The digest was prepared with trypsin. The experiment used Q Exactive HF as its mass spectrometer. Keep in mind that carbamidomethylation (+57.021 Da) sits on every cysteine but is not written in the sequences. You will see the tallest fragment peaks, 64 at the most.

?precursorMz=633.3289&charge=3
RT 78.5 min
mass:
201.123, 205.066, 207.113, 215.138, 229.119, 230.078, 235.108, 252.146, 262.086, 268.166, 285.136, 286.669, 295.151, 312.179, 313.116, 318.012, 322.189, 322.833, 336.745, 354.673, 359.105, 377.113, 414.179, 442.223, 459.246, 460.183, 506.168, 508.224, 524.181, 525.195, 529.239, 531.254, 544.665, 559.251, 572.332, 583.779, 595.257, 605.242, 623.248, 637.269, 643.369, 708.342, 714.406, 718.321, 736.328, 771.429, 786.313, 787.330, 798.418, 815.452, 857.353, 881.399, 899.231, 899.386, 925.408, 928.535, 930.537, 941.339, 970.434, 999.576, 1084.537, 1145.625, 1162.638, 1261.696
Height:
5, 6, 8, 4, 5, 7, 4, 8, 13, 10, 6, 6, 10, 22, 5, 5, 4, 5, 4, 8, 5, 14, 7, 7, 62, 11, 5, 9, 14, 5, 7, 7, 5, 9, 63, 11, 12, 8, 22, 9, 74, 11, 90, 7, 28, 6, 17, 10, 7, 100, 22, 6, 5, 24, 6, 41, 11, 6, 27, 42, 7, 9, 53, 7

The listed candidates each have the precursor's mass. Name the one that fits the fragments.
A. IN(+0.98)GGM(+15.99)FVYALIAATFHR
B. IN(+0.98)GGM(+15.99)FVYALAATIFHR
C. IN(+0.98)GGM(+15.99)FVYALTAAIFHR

C, IN(+0.98)GGM(+15.99)FVYALTAAIFHR.

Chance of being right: 98%
Matched peaks: 201.123: a2+ | 205.066: internal-GM(+15.99) | 207.113: internal-YA-CO | 215.138: internal-LT | 229.119: b2+ | 230.078: internal-N(+0.98)GG | 235.108: internal-YA | 262.086: internal-GGM(+15.99) | 285.136: internal-FH | 286.669: y4++ | 295.151: y2-NH3+ | 312.179: y2+ | 322.189: y5++ | 377.113: internal-N(+0.98)GGM(+15.99) | 442.223: y3-NH3+ | 459.246: y3+ | 572.332: y4+ | 637.269: b6+ | 643.369: y5+ | 708.342: a7+ | 714.406: y6+ | 718.321: b7-H2O+ | 736.328: b7+ | 798.418: y7-NH3+ | 815.452: y7+ | 881.399: b8-H2O+ | 899.386: b8+ | 928.535: y8+ | 970.434: b9+ | 999.576: y9+ | 1145.625: y10-NH3+ | 1162.638: y10+ | 1261.696: y11+